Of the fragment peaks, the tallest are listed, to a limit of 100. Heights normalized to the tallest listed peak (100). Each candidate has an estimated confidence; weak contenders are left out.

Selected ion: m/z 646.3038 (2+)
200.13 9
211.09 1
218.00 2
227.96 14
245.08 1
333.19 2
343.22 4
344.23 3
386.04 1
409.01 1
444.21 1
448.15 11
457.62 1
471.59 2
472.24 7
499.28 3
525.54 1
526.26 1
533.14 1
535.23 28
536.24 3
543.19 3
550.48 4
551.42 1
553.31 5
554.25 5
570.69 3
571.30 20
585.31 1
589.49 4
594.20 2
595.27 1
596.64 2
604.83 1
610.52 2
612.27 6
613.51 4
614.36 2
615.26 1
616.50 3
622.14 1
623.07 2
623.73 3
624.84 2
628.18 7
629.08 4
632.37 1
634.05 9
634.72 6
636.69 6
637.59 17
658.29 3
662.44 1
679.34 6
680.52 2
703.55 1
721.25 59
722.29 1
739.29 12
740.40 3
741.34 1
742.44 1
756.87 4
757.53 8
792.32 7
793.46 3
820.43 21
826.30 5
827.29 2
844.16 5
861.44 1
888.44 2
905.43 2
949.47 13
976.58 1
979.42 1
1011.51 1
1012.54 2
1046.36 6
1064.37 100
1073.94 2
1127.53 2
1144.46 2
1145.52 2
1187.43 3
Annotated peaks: y10 = 1064.37 | y7 = 721.25 | y5 = 535.23 | y8 = 820.43 | b5 = 571.30 | precursor-H2O++ = 637.59 | b2 = 227.96 | y9 = 949.47 | b7-H2O = 739.29 | y4 = 448.15 | y6 = 634.05 | a2 or y2-H2O = 200.13 | b7 = 757.53 | b4 = 472.24 | b8-H2O = 826.30 | b5-NH3 = 554.25 | b5-H2O = 553.31 | y11++ = 589.49 | b3 = 343.22 | a5 = 543.19 | y5 isotope = 536.24 | b6 = 658.29 | b11 = 1145.52 | y7 isotope = 722.29
Candidate peptides: {"NIDEVSVSDDAK": "99%"}
Mods: none; Formula: C52H86N14O24; Precursor mass error: -0.7 ppm; Explained intensity: 71%; Source protein: Methyl-accepting chemotaxis protein PctB (pctB, A0A136WFJ3); Position in protein: 236-247; Measured neutral mass: 1290.593 Da; Order not fixed by the main ion series: D9-A11

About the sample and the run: Organisms in this study: Acetobacterium wieringae and Anaerotignum neopropionicum DSM 3847. Proteolysis was carried out with trypsin. How were the spectra acquired? On LTQ Orbitrap, using CID. Fragment masses are of low resolution, good to about 0.5 m/z.